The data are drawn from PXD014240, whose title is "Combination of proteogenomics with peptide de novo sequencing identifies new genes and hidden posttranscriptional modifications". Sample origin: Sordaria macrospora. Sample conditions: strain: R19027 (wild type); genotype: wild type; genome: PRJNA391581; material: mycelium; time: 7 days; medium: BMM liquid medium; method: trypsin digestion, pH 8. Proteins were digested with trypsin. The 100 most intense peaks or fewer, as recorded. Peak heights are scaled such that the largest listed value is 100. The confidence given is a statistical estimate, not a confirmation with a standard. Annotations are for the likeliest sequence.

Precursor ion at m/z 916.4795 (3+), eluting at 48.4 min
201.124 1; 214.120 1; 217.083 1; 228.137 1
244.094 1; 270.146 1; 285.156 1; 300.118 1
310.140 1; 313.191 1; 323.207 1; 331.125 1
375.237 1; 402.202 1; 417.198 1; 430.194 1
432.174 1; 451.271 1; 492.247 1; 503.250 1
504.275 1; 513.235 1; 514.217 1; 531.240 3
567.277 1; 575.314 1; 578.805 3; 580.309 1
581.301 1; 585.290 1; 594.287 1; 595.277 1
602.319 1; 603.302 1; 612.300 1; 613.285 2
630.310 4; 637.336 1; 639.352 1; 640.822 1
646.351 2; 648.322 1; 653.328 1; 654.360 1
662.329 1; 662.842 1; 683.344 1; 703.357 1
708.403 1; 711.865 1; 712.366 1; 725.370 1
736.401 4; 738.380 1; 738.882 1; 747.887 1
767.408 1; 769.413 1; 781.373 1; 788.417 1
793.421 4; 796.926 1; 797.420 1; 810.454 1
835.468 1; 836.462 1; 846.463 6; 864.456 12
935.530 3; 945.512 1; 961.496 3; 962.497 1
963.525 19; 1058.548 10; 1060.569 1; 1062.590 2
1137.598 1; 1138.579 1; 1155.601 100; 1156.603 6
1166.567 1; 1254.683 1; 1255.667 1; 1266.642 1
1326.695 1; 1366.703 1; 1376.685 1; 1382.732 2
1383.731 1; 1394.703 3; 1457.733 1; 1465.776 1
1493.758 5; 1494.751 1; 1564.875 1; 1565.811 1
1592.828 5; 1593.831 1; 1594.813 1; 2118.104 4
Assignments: y11 at 1155.601; y10 at 1058.548; y11 iso1 at 1156.603; y8 at 846.463; b15 at 1493.758; b16 at 1592.828; b6 at 630.310; y21 at 2118.104; y9 at 961.496; b5 at 531.240; y6 at 646.351; b6-NH3 at 613.285; y14 at 1382.732; y11-NH3 at 1138.579; b5-NH3 at 514.217; b6-H2O at 612.300; b12 at 1266.642; PPK internal at 323.207; y5 at 575.314; b16 iso1 at 1593.831; b15 iso1 at 1494.751; y11-H2O at 1137.598; y3 at 375.237; PPKQE internal at 580.309; SENV internal at 430.194; SEN internal at 331.125; TSEN internal at 432.174; NV internal at 214.120; a5 at 503.250; PPD internal at 310.140; b2 at 201.124; b14-NH3++ at 703.357; b4 at 417.198; b15-H2O++ at 738.380; b5-H2O at 513.235; b3-H2O at 270.146; GVGA internal at 285.156; PDS internal at 300.118; y14 iso1 at 1383.731; SE internal at 217.083; b14++ at 711.865; y9 iso1 at 962.497; y4 at 504.275; EN internal at 244.094; VGA internal at 228.137
Candidates, best first:
* VTSENVPPKQEGVGAVPPDSLAAESIR | 0.90
Mods: none
Matched intensity: 70%
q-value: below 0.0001
Species: Sordaria macrospora
Order taken from the database: V1-T2, S3-E4, P7-G12, S20-L21, S25-R27